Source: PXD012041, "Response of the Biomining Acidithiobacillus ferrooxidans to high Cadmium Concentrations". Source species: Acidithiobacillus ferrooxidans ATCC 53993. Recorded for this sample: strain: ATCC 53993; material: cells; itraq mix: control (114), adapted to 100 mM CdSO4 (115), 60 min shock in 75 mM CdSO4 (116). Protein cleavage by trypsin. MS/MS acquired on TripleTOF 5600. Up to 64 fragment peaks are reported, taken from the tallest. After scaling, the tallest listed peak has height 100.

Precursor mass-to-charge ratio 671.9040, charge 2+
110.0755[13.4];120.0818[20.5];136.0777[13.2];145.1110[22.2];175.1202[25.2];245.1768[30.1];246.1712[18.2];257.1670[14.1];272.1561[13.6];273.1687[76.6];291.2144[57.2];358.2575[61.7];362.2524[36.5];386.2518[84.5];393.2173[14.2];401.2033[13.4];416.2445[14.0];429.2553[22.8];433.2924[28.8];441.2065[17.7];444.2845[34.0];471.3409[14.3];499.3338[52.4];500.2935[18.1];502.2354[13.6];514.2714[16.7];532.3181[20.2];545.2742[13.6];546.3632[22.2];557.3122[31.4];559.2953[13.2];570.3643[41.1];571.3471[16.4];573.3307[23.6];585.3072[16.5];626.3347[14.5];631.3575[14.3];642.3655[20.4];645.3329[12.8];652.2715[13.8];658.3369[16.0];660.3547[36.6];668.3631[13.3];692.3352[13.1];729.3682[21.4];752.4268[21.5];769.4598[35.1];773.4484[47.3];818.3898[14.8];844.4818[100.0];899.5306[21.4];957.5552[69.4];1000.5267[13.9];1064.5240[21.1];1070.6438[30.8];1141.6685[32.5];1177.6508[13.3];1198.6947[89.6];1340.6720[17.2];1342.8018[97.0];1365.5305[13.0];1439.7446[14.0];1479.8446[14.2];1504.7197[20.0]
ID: (itraq4)-GALLALSEAVVR - high, 99%
Modifications: an iTRAQ 4-plex tag on the N-terminus; Formula: C57[13C]3H107N16[15N]O17; Calculated mass: 1341.8102 Da; Error: -12.5 ppm; Cleavages seen: 9 of 11; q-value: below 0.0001; From protein: NAD(P)H-dependent oxidoreductase (DN052_10355, A0A2W1KEC8); Taxon: Acidithiobacillus ferrooxidans; Neutral mass: 1341.793 Da; Residues whose order the peaks leave open: A9-V11
Fragment ions: 175.1202 (y1) | 444.2845 (y4) | 573.3307 (y5) | 660.3547 (y6) | 773.4484 (y7) | 844.4818 (y8) | 957.5552 (y9) | 1070.6438 (y10) | 1141.6685 (y11) | 571.3471 (y11++) | 273.1687 (b2) | 386.2518 (b3) | 499.3338 (b4) | 570.3643 (b5) | 899.5306 (b8) | 642.3655 (y6-H2O) | 245.1768 (a2) | 358.2575 (a3) | 471.3409 (a4) | 1342.8018 (precursor) | 272.1561 (int. ALS) | 401.2033 (int. ALSE)